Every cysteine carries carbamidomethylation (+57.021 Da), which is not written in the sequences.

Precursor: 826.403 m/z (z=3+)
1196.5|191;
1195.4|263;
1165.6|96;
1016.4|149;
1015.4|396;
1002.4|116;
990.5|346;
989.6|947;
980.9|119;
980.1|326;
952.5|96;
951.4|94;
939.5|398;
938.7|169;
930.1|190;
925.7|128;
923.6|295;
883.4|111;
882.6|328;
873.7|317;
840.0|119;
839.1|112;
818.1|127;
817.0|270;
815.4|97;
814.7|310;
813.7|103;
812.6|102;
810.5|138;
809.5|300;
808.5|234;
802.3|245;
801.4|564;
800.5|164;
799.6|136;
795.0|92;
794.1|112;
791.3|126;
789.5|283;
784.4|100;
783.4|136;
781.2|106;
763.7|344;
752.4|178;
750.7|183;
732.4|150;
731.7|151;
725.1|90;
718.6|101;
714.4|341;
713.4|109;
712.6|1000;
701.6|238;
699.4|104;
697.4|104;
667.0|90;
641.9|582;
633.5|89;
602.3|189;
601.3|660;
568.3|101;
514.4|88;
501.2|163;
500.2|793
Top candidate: KPQDVYGYDEPGIDVSLTPNNR
Conf.: fairly confident
Next best: none
Elemental formula: C108H165N29O38 | Intensity explained: 50% | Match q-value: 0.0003 | Measured neutral mass: 2476.187 Da | Order not shown by the fragments: K1-V5, Y6-Y8, D9-E10, P11-I13, P19-R22
Peaks accounted for: 989.6 [b18^2] | 500.2 [y4] | 601.3 [y5] | 641.9 [y12^2] | 801.4 [y7] | 1015.4 [y9] | 763.7 [y14^2] | 714.4 [y6] | 882.6 [b16^2] | 873.7 [y16^2 or b16-H2O^2] | 789.5 [b14^2] | 1195.4 [b10] | 802.3 [y7 13C] | 1196.5 [b10 13C] | 930.1 [b17-H2O^2] | 602.3 [y5 13C] | 501.2 [y4 13C] | 1016.4 [y9 13C] | 783.4 [y7-H2O] | 839.1 [b15^2] | 697.4 [y6-NH3 or y13-H2O^2] | 568.3 [b5] | 951.4 [b8]

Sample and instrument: The sample comes from Magallana gigas. Peptides were produced with trypsin as the protease. Fragmentation = CID. Expect fragment mass errors of up to 0.5 m/z.